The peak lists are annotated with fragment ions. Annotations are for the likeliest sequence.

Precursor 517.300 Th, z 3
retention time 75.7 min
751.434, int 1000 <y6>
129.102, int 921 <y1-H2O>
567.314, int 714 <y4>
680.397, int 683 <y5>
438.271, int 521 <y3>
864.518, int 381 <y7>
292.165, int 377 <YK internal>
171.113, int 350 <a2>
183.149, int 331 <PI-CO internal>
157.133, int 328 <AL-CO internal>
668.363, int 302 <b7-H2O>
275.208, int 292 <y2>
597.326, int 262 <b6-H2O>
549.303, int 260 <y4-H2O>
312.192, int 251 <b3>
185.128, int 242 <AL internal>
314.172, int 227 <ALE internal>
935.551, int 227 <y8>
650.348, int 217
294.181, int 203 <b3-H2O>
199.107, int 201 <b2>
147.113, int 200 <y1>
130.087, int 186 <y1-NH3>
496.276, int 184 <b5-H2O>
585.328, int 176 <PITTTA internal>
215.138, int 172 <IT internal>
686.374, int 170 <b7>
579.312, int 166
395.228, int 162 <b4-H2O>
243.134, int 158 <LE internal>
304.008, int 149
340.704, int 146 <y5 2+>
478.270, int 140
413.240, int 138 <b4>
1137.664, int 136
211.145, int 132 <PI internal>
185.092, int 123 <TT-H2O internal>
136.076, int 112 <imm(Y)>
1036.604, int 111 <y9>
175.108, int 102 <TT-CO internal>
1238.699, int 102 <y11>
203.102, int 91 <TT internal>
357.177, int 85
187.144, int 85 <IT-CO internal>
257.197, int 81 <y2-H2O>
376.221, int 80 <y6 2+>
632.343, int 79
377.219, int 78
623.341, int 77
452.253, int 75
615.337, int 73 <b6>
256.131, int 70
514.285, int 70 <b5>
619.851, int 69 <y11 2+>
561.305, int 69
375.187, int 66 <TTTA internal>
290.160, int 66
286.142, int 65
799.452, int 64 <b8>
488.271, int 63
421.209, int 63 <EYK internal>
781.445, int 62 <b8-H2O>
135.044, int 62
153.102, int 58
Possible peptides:
* TPITTTALALEYKK (confidence 80%)
* PTITTTALALEYKK (confidence 20%)
The peaks leave doubt about the order of one residue pair.
Neutral mass: 1548.878 Da

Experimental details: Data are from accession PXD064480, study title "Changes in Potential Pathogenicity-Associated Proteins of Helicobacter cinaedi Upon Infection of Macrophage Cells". The sample was prepared from Helicobacter cinaedi CCUG 18818 = ATCC BAA-847. Sample details: strain: ATCC BAA-847. Enzyme: trypsin. MS instrument: Q Exactive HF.